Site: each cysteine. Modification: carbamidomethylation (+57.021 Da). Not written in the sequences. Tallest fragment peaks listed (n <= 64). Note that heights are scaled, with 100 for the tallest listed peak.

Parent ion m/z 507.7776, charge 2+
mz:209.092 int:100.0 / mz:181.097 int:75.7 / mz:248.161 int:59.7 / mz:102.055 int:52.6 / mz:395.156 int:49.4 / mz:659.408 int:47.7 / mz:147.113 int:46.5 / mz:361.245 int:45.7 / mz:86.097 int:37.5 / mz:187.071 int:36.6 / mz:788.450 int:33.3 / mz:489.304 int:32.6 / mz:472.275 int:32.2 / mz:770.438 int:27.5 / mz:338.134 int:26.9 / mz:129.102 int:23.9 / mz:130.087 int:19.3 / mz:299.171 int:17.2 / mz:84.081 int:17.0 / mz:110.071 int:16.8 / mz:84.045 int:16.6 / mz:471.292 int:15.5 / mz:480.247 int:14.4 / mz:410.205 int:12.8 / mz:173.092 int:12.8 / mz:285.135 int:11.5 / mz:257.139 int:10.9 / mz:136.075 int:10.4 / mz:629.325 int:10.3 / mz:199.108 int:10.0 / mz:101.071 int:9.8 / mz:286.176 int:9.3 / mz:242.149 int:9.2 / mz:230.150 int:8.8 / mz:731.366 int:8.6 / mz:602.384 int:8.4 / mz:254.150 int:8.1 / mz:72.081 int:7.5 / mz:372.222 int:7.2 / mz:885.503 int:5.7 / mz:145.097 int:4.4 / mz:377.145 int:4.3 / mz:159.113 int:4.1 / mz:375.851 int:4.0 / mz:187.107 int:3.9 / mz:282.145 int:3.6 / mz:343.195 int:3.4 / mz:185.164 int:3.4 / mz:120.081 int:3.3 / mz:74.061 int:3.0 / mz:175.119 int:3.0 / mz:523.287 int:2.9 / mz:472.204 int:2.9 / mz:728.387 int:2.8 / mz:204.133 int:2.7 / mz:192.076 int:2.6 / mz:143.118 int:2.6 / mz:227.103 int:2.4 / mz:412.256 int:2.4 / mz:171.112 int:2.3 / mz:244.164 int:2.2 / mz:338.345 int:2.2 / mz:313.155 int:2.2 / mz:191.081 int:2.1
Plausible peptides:
1. EPEGLQLTK: 99%
PTMs: none
Calculated monoisotopic mass: 1013.5393 Da
Mass error: +1.3 ppm
Intensity explained: 75%
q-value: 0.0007
Source protein: Phosphatidylethanolamine-binding protein (BJF96_g6221, A0A2J8FCZ7)
Measured neutral mass: 1013.541 Da
Order not shown by the fragments: none
Peak assignments:
209.09 → b2-H2O
248.16 → y2
102.06 → a1
395.16 → b4-H2O
659.41 → y6
147.11 → y1
361.25 → y3
86.10 → imm. L/I
187.07 → internal EG
788.45 → y7
489.30 → y4
472.28 → y4-NH3
770.44 → y7-H2O
338.13 → b3-H2O
129.10 → y1-H2O
130.09 → y1-NH3
299.17 → internal GLQ
84.08 → imm. K-NH3
84.05 → imm. E-H2O
471.29 → y4-H2O
199.11 → a2
101.07 → imm. Q
242.15 → internal LQ
230.15 → y2-H2O
602.38 → y5
885.50 → y8
343.20 → internal QLT
74.06 → imm. T
143.12 → internal GL-CO
227.10 → b2
412.26 → internal GLQL
171.11 → internal GL

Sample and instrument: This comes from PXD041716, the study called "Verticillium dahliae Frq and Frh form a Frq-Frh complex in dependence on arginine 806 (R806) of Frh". Derived from Verticillium dahliae JR2. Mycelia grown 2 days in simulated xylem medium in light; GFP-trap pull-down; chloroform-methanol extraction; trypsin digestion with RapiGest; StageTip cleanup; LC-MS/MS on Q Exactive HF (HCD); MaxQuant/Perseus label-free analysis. Digestion of the proteins employed trypsin. The spectra were recorded on Q Exactive HF. The software merged each recognised isotope cluster into one peak at charge 1.